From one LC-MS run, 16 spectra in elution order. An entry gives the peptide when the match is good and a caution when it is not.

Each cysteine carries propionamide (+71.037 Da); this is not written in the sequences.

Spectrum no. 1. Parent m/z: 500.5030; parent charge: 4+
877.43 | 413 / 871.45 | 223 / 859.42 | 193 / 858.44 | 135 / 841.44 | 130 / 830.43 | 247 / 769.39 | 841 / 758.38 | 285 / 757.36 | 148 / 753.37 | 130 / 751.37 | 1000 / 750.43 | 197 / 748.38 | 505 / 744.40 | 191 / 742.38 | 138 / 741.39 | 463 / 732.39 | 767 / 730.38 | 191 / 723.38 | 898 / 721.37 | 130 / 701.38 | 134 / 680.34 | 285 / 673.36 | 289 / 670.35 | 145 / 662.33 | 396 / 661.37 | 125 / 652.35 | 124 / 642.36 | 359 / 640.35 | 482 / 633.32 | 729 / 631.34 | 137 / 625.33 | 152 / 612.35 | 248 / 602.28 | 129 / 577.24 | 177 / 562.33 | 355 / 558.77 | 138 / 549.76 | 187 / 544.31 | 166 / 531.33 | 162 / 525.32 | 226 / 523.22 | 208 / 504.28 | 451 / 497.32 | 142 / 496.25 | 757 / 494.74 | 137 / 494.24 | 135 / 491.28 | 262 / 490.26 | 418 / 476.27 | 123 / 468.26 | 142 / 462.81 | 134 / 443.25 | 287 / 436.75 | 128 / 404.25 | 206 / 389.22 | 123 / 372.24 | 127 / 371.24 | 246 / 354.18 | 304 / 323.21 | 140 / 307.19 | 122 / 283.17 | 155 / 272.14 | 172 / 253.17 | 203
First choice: EDLRPSAPQQEGEASKEK (90%)
Peak labels:
354.18,internal-PQQ
404.25,y(3)
491.28,y(4)
494.24,y(9)-H2O^2
494.74,y(9)-H2O^2 isotope
496.25,b(4)-H2O
544.31,y(5)-H2O
558.77,y(10)-NH3^2
562.33,y(5)
673.36,y(6)-H2O
680.34,b(6)-H2O
730.38,y(7)-H2O
741.39,a(7)
748.38,y(7)
751.37,b(7)-H2O
769.39,b(7)
859.42,y(8)-H2O
877.43,y(8)

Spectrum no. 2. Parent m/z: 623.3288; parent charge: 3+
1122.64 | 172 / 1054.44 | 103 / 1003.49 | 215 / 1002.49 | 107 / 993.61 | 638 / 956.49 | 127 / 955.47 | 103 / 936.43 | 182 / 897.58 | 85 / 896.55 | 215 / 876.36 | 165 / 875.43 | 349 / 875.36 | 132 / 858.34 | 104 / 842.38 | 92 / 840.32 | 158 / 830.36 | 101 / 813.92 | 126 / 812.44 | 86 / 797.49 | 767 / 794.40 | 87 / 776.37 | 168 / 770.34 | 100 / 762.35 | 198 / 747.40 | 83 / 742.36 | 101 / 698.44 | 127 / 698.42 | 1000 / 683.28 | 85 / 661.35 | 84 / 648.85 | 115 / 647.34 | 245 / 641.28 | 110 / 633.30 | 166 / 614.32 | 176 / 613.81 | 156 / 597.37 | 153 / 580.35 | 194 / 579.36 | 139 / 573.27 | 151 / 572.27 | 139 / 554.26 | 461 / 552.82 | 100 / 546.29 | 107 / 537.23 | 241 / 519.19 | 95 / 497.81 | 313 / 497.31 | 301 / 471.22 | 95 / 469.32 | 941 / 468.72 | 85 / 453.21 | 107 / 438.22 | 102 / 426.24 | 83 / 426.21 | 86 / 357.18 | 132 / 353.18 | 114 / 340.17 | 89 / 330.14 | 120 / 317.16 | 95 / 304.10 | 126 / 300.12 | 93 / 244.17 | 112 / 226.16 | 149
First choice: ELNNTCEPVVTQPKPK (99%)
Peak labels:
244.17,y(2)
304.10,internal-CE
330.14,internal-NNT
357.18,b(3)
453.21,b(4)-H2O
469.32,y(4)
471.22,b(4)
497.31,y(9)^2
497.81,y(9)^2 isotope
552.82,y(10)-H2O^2
554.26,b(5)-H2O
572.27,b(5)
580.35,y(5)-NH3
597.37,y(5)
648.85,y(11)^2
698.42,y(6)
747.40,y(13)-H2O^2
797.49,y(7)
858.34,b(7)-NH3
875.36,b(7)
896.55,y(8)
993.61,y(9)
1054.44,b(9)-NH3
1122.64,y(10)

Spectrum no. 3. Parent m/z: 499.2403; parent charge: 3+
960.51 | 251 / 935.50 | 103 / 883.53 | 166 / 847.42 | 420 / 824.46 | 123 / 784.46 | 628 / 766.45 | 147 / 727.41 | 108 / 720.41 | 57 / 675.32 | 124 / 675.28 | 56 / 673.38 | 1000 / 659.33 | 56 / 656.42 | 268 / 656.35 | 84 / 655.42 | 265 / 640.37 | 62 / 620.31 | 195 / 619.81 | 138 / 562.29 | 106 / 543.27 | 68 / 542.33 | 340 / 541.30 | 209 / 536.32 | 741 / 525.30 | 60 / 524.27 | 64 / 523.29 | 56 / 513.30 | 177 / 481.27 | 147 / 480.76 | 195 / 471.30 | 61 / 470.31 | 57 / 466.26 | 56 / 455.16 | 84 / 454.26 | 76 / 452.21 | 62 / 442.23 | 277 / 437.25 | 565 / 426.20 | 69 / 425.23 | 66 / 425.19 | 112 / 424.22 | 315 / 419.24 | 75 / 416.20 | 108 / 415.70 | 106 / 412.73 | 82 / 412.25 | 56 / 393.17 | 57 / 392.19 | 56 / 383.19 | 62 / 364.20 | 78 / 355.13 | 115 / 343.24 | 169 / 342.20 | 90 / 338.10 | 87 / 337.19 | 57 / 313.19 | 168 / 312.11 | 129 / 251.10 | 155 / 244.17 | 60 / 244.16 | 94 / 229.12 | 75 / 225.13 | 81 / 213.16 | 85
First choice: EQDYLCHVYVR (99%)
Peak labels:
312.11,internal-CH
337.19,y(5)^2
355.13,b(3)-H2O
415.70,y(6)-NH3^2
416.20,y(6)-NH3^2 isotope
419.24,y(3)-H2O
424.22,y(6)^2
425.19,internal-LCH
437.25,y(3)
480.76,y(7)^2
536.32,y(4)
562.29,y(8)^2
619.81,y(9)^2
620.31,y(9)^2 isotope
656.35,y(5)-NH3
673.38,y(5)
675.32,y(10)-NH3^2
847.42,y(6)
960.51,y(7)
Probable co-eluting peptide: LVEIAQVPK/2 at m/z 498.81, with b(2) 213.16, y(2) 244.16, b(3) 342.20, y(3) 343.24, y(5) 542.33, y(6) 655.42, y(7) 784.46, y(8) 883.53

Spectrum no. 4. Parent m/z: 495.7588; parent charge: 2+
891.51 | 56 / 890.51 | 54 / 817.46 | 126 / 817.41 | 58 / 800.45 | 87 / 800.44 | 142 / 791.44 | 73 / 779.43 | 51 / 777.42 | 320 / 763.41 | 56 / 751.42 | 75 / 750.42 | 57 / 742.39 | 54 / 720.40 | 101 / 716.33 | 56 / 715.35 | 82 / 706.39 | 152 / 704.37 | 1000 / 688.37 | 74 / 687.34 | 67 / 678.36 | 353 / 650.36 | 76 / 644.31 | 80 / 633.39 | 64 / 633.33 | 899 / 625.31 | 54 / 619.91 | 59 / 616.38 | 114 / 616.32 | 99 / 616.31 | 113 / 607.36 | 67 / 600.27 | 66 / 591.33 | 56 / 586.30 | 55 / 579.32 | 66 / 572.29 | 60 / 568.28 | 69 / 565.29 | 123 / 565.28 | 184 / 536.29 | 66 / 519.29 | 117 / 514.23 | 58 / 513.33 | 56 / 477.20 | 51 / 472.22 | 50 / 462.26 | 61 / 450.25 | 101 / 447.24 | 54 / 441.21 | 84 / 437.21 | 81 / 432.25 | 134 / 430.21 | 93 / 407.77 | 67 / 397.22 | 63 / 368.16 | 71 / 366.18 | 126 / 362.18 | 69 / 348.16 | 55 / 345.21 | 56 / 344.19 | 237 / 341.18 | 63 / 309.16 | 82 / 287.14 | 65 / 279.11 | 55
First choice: [Acetyl]-MLANSASVR (99%)
Peak labels:
287.14,b(2)
344.19,y(3)-NH3
432.25,y(4)
472.22,b(4)
519.29,y(5)
616.31,y(6)-NH3
633.33,y(6)
687.34,y(7)-NH3
704.37,y(7)
800.44,y(8)-NH3
817.46,y(8)

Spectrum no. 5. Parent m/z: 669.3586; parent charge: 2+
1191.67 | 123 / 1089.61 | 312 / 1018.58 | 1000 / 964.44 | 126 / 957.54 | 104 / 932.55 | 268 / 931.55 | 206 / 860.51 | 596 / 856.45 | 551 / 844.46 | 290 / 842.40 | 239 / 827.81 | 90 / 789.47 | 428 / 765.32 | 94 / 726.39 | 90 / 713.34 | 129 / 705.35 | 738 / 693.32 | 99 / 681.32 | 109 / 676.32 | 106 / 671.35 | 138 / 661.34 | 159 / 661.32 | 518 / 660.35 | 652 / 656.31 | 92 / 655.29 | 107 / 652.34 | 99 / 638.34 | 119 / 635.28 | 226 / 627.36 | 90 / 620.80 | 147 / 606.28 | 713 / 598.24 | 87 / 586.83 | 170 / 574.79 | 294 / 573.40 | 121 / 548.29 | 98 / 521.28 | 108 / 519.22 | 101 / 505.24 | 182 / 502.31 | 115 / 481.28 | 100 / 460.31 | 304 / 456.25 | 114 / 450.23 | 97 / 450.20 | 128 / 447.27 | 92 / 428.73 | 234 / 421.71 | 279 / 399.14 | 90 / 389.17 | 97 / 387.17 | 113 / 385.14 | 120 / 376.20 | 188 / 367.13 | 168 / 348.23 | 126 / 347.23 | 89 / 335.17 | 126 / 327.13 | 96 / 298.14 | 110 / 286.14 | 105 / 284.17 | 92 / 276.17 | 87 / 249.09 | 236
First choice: M[Oxidation]TASAASELILSK (99%)
Peak labels:
249.09,b(2)
347.23,y(3)
460.31,y(4)
573.40,y(5)
586.83,y(12)-H2O^2
660.35,precursor-H2O^2
765.32,b(8)
789.47,y(7)
860.51,y(8)
931.55,y(9)
1018.58,y(10)
1089.61,y(11)

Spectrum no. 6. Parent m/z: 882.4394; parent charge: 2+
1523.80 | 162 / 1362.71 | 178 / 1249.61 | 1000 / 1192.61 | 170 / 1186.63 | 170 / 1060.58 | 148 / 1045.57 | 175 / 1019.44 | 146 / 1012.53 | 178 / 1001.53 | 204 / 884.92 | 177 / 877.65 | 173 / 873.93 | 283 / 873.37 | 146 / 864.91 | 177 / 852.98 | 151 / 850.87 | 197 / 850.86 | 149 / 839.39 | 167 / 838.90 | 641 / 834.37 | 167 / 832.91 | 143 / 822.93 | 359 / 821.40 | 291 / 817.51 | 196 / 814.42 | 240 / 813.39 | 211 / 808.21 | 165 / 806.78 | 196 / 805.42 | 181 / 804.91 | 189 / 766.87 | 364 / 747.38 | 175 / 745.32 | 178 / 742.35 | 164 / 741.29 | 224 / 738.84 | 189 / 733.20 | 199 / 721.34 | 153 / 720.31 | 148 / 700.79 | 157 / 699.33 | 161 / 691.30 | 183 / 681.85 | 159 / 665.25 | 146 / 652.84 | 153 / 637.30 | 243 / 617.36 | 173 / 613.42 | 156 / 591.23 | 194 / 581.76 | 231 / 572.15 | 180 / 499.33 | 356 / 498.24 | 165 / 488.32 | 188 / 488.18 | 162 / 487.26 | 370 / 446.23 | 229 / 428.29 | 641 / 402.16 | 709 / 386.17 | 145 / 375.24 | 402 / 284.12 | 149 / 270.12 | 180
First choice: GSQELGM[Oxidation]SNVQELSLR (99%)
Peak labels:
375.24,y(3)
402.16,b(4)
488.32,y(4)
617.36,y(5)
681.85,y(12)^2
873.93,precursor-NH3^2
1019.44,b(10)
1045.57,y(9)
1192.61,y(10)
1249.61,y(11)
1362.71,y(12)

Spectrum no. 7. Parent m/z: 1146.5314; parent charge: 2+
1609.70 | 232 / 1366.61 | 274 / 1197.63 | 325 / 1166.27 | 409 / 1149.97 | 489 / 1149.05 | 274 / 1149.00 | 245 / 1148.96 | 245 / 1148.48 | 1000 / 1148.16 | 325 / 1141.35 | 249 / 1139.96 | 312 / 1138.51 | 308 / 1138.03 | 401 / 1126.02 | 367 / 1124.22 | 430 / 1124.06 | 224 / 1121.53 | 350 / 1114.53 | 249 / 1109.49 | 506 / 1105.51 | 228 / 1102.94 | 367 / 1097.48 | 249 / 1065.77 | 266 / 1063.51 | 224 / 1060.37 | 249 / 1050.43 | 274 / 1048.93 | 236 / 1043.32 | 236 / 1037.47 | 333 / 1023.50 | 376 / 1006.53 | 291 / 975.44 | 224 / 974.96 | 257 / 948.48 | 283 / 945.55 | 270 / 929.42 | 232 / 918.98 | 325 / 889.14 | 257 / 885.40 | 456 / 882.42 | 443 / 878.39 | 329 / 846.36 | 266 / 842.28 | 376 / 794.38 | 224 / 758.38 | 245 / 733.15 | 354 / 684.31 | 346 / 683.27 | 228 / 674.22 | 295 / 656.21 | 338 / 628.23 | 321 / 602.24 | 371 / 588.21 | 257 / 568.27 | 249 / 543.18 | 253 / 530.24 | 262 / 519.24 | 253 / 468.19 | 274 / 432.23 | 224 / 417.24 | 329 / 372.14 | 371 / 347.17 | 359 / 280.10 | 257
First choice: TTQFSCTLGEKFEETTADGR (60%)
Peak labels:
347.17,y(3)
519.24,y(5)
568.27,y(10)-H2O^2
878.39,y(8)
929.42,b(16)-NH3^2
1138.03,precursor-NH3^2

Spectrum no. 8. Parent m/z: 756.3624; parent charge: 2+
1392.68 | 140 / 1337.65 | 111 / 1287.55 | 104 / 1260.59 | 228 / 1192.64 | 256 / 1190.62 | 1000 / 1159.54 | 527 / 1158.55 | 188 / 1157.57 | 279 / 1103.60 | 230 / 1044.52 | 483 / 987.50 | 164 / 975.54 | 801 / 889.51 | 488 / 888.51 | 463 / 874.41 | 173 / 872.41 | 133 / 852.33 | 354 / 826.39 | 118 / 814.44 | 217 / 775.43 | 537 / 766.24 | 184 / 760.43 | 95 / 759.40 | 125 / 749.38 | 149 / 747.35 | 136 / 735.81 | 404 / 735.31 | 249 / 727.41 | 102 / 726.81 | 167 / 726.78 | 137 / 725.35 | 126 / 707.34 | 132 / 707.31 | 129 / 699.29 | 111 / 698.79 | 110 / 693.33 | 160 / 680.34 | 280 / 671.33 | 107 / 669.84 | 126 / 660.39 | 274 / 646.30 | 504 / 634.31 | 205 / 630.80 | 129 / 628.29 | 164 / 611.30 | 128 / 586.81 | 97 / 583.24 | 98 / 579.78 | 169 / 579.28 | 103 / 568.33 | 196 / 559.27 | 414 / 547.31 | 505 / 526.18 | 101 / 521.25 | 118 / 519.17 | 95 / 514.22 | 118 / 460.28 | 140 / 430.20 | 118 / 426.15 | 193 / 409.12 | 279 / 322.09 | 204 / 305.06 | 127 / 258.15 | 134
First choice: CM[Oxidation]SQSLDLSELAK (99%)
Peak labels:
322.09,b(2)
409.12,b(3)
460.28,y(4)
519.17,b(4)-H2O
547.31,y(5)
586.81,y(11)-H2O^2
660.39,y(6)
747.35,precursor-H2O^2
775.43,y(7)
852.33,b(7)
888.51,y(8)
889.51,y(8) isotope
975.54,y(9)
1103.60,y(10)
1190.62,y(11)
1337.65,y(12)

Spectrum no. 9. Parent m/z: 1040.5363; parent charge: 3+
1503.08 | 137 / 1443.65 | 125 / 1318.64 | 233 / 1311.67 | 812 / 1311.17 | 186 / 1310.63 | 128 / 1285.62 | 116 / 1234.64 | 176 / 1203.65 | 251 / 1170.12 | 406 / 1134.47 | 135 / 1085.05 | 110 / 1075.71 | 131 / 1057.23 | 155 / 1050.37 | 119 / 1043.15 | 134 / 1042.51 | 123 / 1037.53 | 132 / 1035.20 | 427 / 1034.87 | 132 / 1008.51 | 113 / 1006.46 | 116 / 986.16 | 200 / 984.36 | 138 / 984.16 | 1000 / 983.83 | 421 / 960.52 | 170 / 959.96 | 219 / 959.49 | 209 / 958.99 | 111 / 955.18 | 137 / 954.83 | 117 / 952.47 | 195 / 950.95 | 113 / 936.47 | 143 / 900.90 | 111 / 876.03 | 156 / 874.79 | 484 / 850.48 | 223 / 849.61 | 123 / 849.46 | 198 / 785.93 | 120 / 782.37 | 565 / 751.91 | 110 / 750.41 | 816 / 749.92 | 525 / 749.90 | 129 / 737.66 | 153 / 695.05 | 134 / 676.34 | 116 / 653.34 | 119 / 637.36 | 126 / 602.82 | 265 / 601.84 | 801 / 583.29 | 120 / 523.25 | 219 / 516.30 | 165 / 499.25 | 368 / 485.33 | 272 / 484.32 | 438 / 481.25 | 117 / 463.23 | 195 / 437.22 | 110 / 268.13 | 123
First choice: VASGPSPGEGISPQSAQAPQAPGDNHVVPVLR (90%)
Peak labels:
484.32,y(4)
499.25,b(6)
583.29,internal-PQSAQA
601.84,y(11)^2
637.36,y(12)^2
749.90,y(14)^2
782.37,b(9)
849.46,y(16)^2
952.47,b(11)
983.83,y(30)^3
984.16,y(30)^3 isotope
1034.87,precursor-NH3^3
1035.20,precursor-NH3^3 isotope
1311.17,y(26)^2
1318.64,b(28)^2

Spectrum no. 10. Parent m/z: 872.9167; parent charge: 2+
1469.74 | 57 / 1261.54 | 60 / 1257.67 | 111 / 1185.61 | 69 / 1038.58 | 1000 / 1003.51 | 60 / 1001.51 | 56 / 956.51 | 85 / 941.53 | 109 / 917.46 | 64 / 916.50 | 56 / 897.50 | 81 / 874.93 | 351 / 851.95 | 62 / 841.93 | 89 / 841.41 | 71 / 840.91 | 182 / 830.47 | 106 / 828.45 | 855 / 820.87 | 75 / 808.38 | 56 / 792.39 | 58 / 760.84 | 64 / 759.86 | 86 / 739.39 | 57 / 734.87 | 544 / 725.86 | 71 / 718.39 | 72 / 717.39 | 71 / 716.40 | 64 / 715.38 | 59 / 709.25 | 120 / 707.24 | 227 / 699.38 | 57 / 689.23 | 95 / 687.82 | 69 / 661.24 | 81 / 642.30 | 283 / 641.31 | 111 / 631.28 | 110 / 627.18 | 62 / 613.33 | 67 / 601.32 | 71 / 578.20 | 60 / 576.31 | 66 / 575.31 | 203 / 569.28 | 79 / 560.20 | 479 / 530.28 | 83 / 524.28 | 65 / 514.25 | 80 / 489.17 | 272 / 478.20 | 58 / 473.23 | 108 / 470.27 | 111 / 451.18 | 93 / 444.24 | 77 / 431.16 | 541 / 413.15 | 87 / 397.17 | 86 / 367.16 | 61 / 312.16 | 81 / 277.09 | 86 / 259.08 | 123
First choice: [Acetyl]-SM[Oxidation]PDAM[Oxidation]PLPGVGEELK (99%)
Peak labels:
259.08,b(2)-H2O
277.09,b(2)
431.16,internal-M[Oxidation]PDA
489.17,b(4)
560.20,b(5)
575.31,y(5)
689.23,b(6)-H2O
707.24,b(6)
725.86,y(14)-H2O^2
734.87,y(14)^2
808.38,y(15)^2
828.45,y(8)
840.91,precursor-CH4SO^2
941.53,y(9)
1038.58,y(10)
1185.61,y(11)

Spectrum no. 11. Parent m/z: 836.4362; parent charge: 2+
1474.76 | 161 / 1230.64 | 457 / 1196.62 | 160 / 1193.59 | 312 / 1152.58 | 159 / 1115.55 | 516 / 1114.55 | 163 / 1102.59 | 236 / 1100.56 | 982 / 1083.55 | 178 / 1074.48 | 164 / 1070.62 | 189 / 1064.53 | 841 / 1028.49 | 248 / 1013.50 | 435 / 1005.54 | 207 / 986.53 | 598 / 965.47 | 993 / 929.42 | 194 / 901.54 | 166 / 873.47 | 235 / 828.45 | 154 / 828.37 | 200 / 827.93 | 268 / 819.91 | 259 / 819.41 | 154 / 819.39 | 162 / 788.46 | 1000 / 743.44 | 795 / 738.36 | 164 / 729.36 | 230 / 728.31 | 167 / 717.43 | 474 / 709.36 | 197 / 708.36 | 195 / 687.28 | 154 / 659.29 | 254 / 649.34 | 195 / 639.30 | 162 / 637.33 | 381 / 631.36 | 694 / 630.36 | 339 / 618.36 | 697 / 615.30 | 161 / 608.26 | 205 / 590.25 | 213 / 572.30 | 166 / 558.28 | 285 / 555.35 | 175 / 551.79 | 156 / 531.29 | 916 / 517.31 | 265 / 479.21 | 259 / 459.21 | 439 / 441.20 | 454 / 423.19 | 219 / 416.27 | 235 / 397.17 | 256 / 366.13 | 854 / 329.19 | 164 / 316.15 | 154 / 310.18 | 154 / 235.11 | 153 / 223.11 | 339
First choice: ELDTLNNEIVDLQR (99%)
Peak labels:
416.27,y(3)
441.20,b(4)-H2O
459.21,b(4)
531.29,y(4)
572.30,b(5)
630.36,y(5)
649.34,y(11)-NH3^2
743.44,y(6)
827.93,precursor-NH3^2
929.42,b(8)
986.53,y(8)
1083.55,y(9)-NH3
1100.56,y(9)
1196.62,y(10)-NH3

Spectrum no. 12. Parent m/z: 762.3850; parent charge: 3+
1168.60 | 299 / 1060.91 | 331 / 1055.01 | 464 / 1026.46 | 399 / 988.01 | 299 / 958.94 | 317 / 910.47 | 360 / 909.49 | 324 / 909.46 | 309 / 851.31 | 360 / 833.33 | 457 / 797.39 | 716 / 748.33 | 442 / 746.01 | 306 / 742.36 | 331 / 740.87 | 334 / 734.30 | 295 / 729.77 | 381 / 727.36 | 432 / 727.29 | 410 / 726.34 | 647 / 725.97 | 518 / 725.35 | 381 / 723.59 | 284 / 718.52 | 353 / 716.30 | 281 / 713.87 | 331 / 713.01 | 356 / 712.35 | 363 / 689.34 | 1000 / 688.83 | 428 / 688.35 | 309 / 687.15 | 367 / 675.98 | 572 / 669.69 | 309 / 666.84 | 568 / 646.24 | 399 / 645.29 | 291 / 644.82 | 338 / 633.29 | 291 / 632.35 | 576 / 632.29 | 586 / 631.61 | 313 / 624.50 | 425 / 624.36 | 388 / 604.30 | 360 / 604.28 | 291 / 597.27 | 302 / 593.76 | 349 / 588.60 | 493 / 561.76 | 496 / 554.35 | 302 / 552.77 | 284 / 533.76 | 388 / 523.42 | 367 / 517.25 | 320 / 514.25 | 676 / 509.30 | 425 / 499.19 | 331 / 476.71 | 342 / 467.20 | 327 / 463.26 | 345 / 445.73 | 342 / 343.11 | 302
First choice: AANM[Oxidation]IPAHDSPLAALAFDASGTK (60%)
Peak labels:
463.26,y(5)
517.25,b(5)
597.27,b(6)-NH3
644.82,b(13)-NH3^2
688.83,b(14)^2
725.35,y(7)
909.46,y(9)

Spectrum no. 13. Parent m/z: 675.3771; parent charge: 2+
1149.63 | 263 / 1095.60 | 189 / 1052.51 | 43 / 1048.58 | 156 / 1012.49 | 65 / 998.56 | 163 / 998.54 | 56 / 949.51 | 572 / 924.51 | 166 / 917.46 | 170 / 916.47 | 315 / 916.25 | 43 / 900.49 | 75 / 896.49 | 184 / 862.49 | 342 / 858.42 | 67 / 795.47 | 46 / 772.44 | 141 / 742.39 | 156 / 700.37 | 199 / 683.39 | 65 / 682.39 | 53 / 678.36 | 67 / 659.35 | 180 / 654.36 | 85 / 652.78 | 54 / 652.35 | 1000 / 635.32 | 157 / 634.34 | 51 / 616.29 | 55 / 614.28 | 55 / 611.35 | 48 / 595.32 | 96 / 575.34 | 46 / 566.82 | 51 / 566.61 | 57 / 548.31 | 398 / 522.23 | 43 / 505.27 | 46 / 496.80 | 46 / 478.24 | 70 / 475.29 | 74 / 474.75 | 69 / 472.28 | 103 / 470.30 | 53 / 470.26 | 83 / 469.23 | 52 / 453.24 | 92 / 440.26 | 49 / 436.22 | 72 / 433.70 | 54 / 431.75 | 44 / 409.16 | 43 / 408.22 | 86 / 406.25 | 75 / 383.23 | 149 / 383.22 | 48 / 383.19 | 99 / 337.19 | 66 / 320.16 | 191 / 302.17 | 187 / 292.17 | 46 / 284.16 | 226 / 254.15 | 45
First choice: SITVSPIPFFNK (99%)
Peak labels:
284.16,b(3)-H2O
302.17,b(3)
383.22,y(6)^2
383.23,b(4)-H2O
408.22,y(3)
470.26,b(5)-H2O
635.32,y(5)-NH3
652.35,y(5)
862.49,y(7)
949.51,y(8)
1048.58,y(9)
1149.63,y(10)

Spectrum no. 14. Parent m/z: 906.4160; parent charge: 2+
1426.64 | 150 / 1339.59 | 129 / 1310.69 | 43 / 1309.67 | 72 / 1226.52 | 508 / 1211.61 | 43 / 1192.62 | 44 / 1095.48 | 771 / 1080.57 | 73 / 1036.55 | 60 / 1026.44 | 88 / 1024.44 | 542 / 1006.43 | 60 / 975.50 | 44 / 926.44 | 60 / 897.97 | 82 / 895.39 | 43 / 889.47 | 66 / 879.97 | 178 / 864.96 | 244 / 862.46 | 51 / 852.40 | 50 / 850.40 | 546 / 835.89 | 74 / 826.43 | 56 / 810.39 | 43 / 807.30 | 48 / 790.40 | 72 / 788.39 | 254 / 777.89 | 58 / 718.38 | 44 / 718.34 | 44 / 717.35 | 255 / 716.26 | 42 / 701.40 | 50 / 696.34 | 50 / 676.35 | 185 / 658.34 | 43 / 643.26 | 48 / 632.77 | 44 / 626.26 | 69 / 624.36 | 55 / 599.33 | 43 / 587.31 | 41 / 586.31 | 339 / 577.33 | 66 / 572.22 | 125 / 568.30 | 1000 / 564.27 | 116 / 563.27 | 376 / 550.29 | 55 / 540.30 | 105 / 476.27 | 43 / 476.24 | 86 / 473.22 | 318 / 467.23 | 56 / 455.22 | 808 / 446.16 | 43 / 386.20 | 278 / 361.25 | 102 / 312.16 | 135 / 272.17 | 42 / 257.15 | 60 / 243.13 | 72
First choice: [Acetyl]-TLESIMACCLSEEAK (99%)
Peak labels:
243.13,internal-LE
257.15,b(2)
386.20,b(3)
455.22,b(4)-H2O
473.22,b(4)
476.24,y(4)
563.27,y(5)
568.30,b(5)-H2O
586.31,b(5)
658.34,y(6)-H2O
676.35,y(6)
717.35,b(6)
788.39,b(7)
850.40,y(7)
1006.43,y(8)-H2O
1024.44,y(8)
1095.48,y(9)
1226.52,y(10)
1339.59,y(11)
1426.64,y(12)

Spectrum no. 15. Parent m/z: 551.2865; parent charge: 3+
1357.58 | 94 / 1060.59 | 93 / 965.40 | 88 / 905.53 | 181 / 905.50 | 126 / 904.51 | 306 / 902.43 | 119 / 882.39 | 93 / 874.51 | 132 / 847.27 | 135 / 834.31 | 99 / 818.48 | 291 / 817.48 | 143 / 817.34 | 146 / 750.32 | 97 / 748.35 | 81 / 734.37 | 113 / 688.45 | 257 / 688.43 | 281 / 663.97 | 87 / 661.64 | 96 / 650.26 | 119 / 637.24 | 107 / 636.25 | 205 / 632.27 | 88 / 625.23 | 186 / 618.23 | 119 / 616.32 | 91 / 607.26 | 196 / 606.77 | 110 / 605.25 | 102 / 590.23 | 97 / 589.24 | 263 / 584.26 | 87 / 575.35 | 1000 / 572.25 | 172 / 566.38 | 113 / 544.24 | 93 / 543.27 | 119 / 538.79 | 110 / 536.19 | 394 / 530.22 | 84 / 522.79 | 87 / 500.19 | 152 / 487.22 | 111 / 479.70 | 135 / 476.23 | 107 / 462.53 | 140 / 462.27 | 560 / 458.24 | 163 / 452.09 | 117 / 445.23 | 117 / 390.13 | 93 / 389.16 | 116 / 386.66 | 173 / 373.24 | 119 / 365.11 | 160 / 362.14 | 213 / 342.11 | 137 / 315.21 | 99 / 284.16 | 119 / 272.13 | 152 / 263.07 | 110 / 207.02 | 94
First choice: CVDM[Oxidation]VISELISTVR (90%)
Peak labels:
362.14,internal-VDM[Oxidation]
462.27,y(4)
536.19,b(4)
575.35,y(5)
688.43,y(6)
817.48,y(7)
904.51,y(8)

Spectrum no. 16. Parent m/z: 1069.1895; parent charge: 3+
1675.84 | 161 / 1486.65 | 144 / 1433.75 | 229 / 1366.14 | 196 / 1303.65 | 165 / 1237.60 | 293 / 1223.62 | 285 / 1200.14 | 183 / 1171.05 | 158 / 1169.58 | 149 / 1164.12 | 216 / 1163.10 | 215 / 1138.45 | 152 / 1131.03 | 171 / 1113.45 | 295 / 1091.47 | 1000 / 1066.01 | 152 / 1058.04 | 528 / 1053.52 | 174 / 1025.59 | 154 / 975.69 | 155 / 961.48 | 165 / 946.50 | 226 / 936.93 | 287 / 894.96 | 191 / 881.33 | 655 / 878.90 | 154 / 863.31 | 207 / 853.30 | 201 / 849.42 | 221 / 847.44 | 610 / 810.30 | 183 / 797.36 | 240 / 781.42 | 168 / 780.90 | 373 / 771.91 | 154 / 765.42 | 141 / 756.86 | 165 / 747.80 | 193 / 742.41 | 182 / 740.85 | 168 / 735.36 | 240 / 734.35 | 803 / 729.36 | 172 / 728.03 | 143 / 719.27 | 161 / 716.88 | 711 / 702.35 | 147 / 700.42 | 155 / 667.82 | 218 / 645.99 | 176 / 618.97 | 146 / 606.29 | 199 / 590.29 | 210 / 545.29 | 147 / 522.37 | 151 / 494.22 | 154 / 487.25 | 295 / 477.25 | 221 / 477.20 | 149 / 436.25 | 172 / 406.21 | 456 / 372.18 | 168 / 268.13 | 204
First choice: MYPTDDSAPLPAGTLDQPLFEVIQEAMQK (90%)
Peak labels:
406.21,y(3)
436.25,internal-PLPAG
477.25,y(4)
487.25,internal-PLFE
606.29,y(5)
716.88,y(12)^2
734.35,y(6)
771.91,y(13)-H2O^2
780.90,y(13)^2
810.30,b(7)
847.44,y(7)
863.31,b(8)-H2O
881.33,b(8)
894.96,y(15)^2
946.50,y(8)
1058.04,y(19)^2
1091.47,b(10)
1163.10,y(21)^2
1675.84,y(14)

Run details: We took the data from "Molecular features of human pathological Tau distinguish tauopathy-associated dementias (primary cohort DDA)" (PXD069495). The sample was prepared from Homo sapiens. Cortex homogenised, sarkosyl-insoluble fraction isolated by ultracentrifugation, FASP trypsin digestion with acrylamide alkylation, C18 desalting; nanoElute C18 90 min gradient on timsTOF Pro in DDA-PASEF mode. The sample: material: cerebral cortex; clinical group: Alzheimer disease; extract: sarkosyl-insoluble fraction. Peptides were produced with trypsin as the protease. The experiment used timsTOF Pro as its mass spectrometer.